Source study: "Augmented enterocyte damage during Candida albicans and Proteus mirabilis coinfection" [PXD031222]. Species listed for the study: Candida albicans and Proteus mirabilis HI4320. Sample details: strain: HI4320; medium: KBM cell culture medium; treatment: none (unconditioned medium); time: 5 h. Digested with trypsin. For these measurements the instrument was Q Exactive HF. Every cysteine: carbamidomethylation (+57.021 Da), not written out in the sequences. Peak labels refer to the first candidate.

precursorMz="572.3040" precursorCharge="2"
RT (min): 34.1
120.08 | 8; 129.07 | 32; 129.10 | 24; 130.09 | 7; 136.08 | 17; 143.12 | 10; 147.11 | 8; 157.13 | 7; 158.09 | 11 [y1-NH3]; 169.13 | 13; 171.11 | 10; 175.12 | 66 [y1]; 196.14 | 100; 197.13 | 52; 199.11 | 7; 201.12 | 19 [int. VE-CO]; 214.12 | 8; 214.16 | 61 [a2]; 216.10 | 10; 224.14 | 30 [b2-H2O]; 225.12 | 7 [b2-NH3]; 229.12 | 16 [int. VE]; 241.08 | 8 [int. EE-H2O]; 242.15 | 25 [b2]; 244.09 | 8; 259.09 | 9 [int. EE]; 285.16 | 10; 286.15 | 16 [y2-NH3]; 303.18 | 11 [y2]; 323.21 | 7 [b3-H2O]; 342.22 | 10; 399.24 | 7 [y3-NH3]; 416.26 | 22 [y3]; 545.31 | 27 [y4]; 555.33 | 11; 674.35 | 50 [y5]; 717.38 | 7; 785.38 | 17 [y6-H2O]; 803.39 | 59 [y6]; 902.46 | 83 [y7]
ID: QIVEEELQR
Confidence in the match: 99%
Modified residues: none
Calculated monoisotopic mass: 1142.5932 Da
Precursor mass error: +0.3 ppm
Intensity explained: 60%
Cleavages seen: 7 of 8
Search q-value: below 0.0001
Source protein: Glutamate synthase [NADPH] large chain (gltB, B4EXM7)
Taxon: Proteus mirabilis
Order taken from the database: Q1-I2